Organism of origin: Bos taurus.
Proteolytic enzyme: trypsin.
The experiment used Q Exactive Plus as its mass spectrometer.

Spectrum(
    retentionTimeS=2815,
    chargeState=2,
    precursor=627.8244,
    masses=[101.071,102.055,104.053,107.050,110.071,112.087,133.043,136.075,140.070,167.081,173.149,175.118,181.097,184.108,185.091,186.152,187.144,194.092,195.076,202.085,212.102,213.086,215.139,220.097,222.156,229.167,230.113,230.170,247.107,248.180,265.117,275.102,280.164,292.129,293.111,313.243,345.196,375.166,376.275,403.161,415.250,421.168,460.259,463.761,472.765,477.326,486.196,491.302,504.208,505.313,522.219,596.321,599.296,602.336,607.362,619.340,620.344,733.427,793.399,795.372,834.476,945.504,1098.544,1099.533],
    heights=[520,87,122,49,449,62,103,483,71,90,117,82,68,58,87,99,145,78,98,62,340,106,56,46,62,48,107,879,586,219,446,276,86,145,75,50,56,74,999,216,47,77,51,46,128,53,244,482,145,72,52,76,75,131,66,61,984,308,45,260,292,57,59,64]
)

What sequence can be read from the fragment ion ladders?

A precursor at m/z 627.8244 with charge 2+ means a neutral mass of 1253.634 Da.

y series (read from the C-terminus; start 19.018, water plus a proton):
y1 376.275: +357.257 = K(+229.16)
y2 491.302: +115.027 = D
y3 620.344: +129.042 = E
y4 733.427: +113.083 = L/I
y5 834.476: +101.049 = T
Whole peptide (MH+) minus the last y ion: 420.17 = an unread stretch

b-ion series, N-terminus onward, starting at 1.007 (a proton):
b2 293.111: +292.104 = possibly E + Y
b3 421.168: +128.057 = Q
b4 522.219: +101.051 = T

These steps get as far as <gap 292.104>QTLEDK[+229.1629], leaving the gaps open. I and L are not distinguished.

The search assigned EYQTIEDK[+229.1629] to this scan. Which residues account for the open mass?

292.104: EY, 292.106 by calculation
Calculated mass 1253.634 Da; observed 1253.634 Da.

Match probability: 99%
Fragment matches: immonium Q at 101.07, a(1) at 102.06, immonium Y at 136.08, int. TI-CO at 187.14, int. QT-H2O at 212.10, int. TI at 215.14, int. QT at 230.11, cleaved tag at 230.17, a(2) at 265.12, b(2)-H2O at 275.10, int. YQ at 292.13, b(2) at 293.11, y(1) at 376.28, b(3)-H2O at 403.16, b(3) at 421.17, y(6)-H2O++ at 472.77, y(2) at 491.30, b(4)-H2O at 504.21, b(4) at 522.22, y(3)-H2O at 602.34, y(3) at 620.34, y(4) at 733.43, y(5) at 834.48, y(6)-NH3 at 945.50